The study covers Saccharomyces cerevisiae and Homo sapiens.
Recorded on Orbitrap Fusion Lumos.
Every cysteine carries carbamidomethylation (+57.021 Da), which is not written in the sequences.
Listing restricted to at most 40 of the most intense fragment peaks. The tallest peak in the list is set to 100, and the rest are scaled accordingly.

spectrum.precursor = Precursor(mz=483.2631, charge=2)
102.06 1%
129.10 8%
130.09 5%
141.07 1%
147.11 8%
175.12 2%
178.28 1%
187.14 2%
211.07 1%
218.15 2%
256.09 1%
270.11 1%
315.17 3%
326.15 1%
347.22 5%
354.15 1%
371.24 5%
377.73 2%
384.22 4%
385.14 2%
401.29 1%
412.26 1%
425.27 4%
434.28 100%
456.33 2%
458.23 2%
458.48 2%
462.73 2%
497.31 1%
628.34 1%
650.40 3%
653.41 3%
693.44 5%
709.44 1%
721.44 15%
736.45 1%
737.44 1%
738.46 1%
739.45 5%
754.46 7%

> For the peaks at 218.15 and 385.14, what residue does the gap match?
Here the gap is 166.99, a match for serine (S) with phosphorylation with its residue mass of 167.00.

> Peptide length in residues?
Peptide length = 8 residues.

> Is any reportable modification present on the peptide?
Yes, report phosphorylation on S6.

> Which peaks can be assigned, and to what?
434.28 (parent-H3PO4++), 721.44 (b7-H3PO4), 129.10 (y1-H2O), 147.11 (y1), 754.46 (y7-H3PO4), 130.09 (y1-NH3), 371.24 (b3), 384.22 (y4-H3PO4), 653.41 (y6-H3PO4), 650.40 (b6-H3PO4), 377.73 (y7-H3PO4++), 187.14 (a2), 385.14 (y3), 218.15 (y2), 497.31 (y5-H3PO4)

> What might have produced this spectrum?
LTRIPS(+79.97)AK [confident, 99%]

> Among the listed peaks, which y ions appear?
y1, y2 and y3.